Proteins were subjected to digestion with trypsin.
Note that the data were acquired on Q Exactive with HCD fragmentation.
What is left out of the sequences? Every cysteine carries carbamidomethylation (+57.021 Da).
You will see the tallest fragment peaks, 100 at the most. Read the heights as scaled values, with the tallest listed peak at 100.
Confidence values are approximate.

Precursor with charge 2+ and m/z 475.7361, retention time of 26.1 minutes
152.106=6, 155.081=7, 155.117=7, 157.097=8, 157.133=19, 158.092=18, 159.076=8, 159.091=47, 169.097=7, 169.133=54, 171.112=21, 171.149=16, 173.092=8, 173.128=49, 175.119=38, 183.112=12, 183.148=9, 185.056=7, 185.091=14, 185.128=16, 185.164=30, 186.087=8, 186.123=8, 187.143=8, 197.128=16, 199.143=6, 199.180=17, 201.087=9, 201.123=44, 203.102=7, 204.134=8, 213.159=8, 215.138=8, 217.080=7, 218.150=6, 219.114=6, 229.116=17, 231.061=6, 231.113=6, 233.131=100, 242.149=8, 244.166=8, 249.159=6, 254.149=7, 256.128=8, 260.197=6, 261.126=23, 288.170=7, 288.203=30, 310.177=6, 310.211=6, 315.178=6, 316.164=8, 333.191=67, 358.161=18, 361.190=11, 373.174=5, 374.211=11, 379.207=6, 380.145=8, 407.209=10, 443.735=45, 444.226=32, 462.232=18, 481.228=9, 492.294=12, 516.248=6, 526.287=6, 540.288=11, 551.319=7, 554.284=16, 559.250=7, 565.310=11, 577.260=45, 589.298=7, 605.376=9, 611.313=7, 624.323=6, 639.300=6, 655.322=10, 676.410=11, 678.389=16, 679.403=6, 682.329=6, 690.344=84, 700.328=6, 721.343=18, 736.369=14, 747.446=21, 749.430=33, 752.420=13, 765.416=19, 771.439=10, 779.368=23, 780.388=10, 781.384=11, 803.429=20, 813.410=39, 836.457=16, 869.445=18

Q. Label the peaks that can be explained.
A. 333.191 (y2 +WK), 462.232 (y3 +E), 577.260 (y4 +D), 690.344 (y5 +L), 803.429 (y6 +I), 261.126 (b2 +M[Oxidation]I), 374.211 (b3 +L), 315.178 (y2-H2O), 316.164 (y2-NH3), 444.226 (y3-H2O), 559.250 (y4-H2O), 197.128 (b2-CH4SO), 310.211 (b3-CH4SO), 554.284 (b5-CH4SO), 233.131 (a2), 443.735 (prec-CH4SO++), 358.161 (internal LDE), 159.091 (immonium W)

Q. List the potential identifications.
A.
1. M[Oxidation]ILDEWK, 98%

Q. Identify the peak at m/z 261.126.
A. That peak, m/z 261.126, is b2: the first 2 residues (MI), charge 1+.

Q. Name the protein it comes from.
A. Elongation factor 1-gamma 2-like isoform X1 (LOC104212424, A0A1U7V0P8, Nicotiana sylvestris), residues 269 to 275; number of other genes with the same peptide: 4.